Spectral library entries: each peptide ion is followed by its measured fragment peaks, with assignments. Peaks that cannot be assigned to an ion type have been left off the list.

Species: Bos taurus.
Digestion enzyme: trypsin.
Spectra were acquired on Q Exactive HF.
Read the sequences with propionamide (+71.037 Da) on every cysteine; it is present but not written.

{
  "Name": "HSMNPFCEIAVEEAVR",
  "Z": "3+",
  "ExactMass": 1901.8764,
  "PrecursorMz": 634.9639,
  "peaks": {"175.119": [27, "y1"], "284.119": [21, "b5^2+"], "304.096": [12, "internal CE"], "345.226": [11, "y3"], "470.181": [88, "b4"], "474.268": [25, "y4"], "603.310": [49, "y5"], "702.378": [62, "y6"], "714.303": [39, "b6"], "773.414": [100, "y7"], "886.498": [29, "y8"], "1015.543": [21, "y9"], "1017.387": [52, "b8"], "1189.588": [24, "y10"]}
}
Certainty: 99%

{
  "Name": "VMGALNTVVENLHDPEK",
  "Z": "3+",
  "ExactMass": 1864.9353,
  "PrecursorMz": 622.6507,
  "peaks": {"129.102": [23, "y1-18"], "130.086": [10, "y1-17"], "147.112": [26, "y1"], "157.133": [11, "internal AL-28"], "173.128": [10, "internal TV-28"], "185.128": [14, "internal AL"], "201.123": [12, "internal TV"], "203.121": [100, "a2"], "216.098": [11, "internal NT"], "228.133": [22, "internal LN"], "231.115": [16, "b2"], "260.106": [17, "internal MGA"], "288.138": [12, "b3"], "373.207": [48, "y3"], "488.231": [11, "y4"], "625.295": [13, "y5"], "688.842": [10, "y12-18^2+"], "697.850": [16, "y12^2+"], "818.422": [24, "y15^2+"], "852.415": [16, "y7"], "883.945": [18, "y16^2+"], "981.470": [26, "y8"], "1080.525": [52, "y9"], "1179.597": [27, "y10"], "1280.627": [16, "y11"], "1394.697": [10, "y12"]}
}
Certainty: 99%

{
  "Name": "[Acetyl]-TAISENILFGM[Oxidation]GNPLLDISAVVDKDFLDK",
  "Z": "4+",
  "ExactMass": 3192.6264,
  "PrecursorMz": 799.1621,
  "peaks": {"228.134": [28, "internal NI"], "262.140": [20, "y2"], "300.191": [51, "a3"], "328.186": [64, "b3"], "331.125": [63, "internal SEN"], "341.219": [22, "internal NIL"], "376.128": [20, "internal GM[Oxidation]GN"], "397.207": [18, "b4-18"], "415.221": [24, "b4"], "439.257": [31, "internal PLLD"], "444.208": [54, "internal ISEN"], "522.297": [24, "y4"], "765.409": [32, "y6"], "771.390": [43, "b7"], "789.430": [34, "y14^2+"], "880.438": [34, "y7"], "894.492": [100, "y16^2+"], "979.511": [45, "y8"], "980.028": [31, "y18^2+"], "980.524": [48, "y18^2+ 13C"], "1078.574": [30, "y9"], "1082.054": [44, "y20^2+"], "1149.620": [25, "y10"], "1155.591": [55, "y21^2+"], "1203.601": [27, "y22-17^2+"], "1212.124": [19, "y22^2+"], "1236.644": [72, "y11"], "1349.732": [30, "y12"], "1464.762": [40, "y13"], "1577.833": [26, "y14"], "1787.993": [22, "y16"]}
}
Certainty: 99%

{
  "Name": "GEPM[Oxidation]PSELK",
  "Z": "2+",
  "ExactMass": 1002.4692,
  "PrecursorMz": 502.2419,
  "peaks": {"70.066": [32, "immonium P"], "84.045": [6, "immonium E-18"], "84.081": [8, "immonium K-17"], "86.097": [29, "immonium L/I"], "102.055": [6, "immonium E"], "129.102": [14, "y1-18"], "130.086": [9, "y1-17"], "147.113": [16, "y1"], "159.076": [29, "a2"], "187.072": [21, "b2"], "245.095": [46, "internal PM[Oxidation]"], "260.197": [21, "y2"], "377.211": [16, "y7-64^2+"], "409.210": [100, "y7^2+"], "493.232": [6, "p-18^2+"], "558.222": [9, "internal PM[Oxidation]PSE"], "573.324": [53, "y5"], "817.411": [11, "y7"]}
}
Certainty: 99%